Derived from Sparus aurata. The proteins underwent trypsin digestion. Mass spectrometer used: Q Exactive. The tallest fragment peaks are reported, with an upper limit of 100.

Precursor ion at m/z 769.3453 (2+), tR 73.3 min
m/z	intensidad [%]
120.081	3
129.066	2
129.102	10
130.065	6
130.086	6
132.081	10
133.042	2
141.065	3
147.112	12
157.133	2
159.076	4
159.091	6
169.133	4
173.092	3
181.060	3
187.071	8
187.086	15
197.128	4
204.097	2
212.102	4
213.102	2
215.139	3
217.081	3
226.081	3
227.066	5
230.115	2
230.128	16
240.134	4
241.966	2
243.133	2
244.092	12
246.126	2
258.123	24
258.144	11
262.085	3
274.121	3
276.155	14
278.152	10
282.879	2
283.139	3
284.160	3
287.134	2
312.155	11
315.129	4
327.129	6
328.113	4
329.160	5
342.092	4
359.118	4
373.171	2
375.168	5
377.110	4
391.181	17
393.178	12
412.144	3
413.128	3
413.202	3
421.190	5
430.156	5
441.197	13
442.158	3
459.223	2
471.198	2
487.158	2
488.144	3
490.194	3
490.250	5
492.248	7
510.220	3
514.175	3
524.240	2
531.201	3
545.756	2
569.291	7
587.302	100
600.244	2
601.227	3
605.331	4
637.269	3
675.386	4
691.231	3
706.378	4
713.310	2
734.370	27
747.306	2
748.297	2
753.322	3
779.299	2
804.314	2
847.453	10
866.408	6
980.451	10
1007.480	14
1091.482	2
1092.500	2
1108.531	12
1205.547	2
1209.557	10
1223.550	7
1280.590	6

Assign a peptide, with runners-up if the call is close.
  ADQDTC[Carbamidomethyl]LFPVDEK (very high, 99%)

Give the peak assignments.
147.112 is y1+; 276.155 is y2+; 391.181 is y3+; 490.250 is y4+; 587.302 is y5+; 734.370 is y6+; 847.453 is y7+; 1007.480 is y8+; 1108.531 is y9+; 1223.550 is y10+; 187.071 is b2+; 315.129 is b3+; 430.156 is b4+; 531.201 is b5+; 691.231 is b6+; 804.314 is b7+; 129.102 is y1-H2O+; 130.086 is y1-NH3+; 258.144 is y2-H2O+; 373.171 is y3-H2O+; 569.291 is y5-H2O+; 1205.547 is y10-H2O+; 412.144 is b4-H2O+; 413.128 is b4-NH3+; 514.175 is b5-NH3+; 159.076 is a2+; 287.134 is a3+; 169.133 is int(PV-CO); 197.128 is int(PV); 217.081 is int(DT); 244.092 is int(DQ); 246.126 is int(C[Carbamidomethyl]L-CO); 262.085 is int(TC[Carbamidomethyl]); 274.121 is int(C[Carbamidomethyl]L); 312.155 is int(PVD); 359.118 is int(DQD); 375.168 is int(TC[Carbamidomethyl]L); 377.110 is int(DTC[Carbamidomethyl]); 421.190 is int(C[Carbamidomethyl]LF); 441.197 is int(PVDE); 459.223 is int(FPVD); 490.194 is int(DTC[Carbamidomethyl]L); 120.081 is Imm-F; 133.042 is Imm-C(cam)
Probable second peptide in the scan: AWATQNC[Carbamidomethyl]TLVDMK/2 at m/z 769.36, with 258.123 is b2+; 278.152 is y2+; 329.160 is b3+; 393.178 is y3+; 492.248 is y4+; 605.331 is y5+; 706.378 is y6+; 866.408 is y7+; 980.451 is y8+; 1209.557 is y10+; 1280.590 is y11+